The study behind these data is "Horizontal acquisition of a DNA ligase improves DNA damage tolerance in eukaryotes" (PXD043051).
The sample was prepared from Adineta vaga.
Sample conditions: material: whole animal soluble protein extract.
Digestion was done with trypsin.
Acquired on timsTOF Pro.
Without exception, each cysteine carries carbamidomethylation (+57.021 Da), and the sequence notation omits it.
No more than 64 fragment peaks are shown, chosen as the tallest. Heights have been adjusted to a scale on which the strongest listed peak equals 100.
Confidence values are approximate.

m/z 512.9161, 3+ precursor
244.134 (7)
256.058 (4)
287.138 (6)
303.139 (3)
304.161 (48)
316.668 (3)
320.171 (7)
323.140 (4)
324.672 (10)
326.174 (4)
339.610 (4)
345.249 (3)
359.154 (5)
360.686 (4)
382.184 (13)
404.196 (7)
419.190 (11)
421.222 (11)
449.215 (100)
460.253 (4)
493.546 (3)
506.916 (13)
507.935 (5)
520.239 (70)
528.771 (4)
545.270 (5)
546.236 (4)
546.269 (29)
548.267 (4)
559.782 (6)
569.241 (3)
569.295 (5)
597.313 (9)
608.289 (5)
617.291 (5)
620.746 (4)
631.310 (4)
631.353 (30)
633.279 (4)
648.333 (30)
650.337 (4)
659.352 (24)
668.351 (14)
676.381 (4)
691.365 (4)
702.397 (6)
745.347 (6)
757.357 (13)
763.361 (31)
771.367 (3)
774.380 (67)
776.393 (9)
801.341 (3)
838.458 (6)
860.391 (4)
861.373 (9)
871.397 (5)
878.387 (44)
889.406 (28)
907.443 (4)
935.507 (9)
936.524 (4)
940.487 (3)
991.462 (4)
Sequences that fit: {"RYEPIDDKTDER": 0.99}
Molecular formula: C64H101N19O25; Monoisotopic mass: 1535.7216 Da; Error: +3.2 ppm; Matched intensity: 75%; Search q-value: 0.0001; Residues the ladder does not order: R1-Y2, E11-R12
Peak labels:
- 287.138: y2-NH3
- 304.161: y2
- 320.171: b2
- 324.672: y5++
- 326.174: internal PID
- 359.154: internal DDK
- 382.184: y6++
- 419.190: y3
- 421.222: a3
- 449.215: b3
- 506.916: precursor-H2O+++
- 520.239: y4
- 546.269: b4
- 559.782: b9++
- 569.295: internal PIDDK
- 608.289: b10-H2O++
- 617.291: b10++
- 631.310: y5-NH3
- 648.333: y5
- 659.352: b5
- 745.347: y6-H2O
- 757.357: b6-NH3
- 763.361: y6
- 774.380: b6
- 871.397: b7-H2O
- 878.387: y7
- 889.406: b7
- 991.462: y8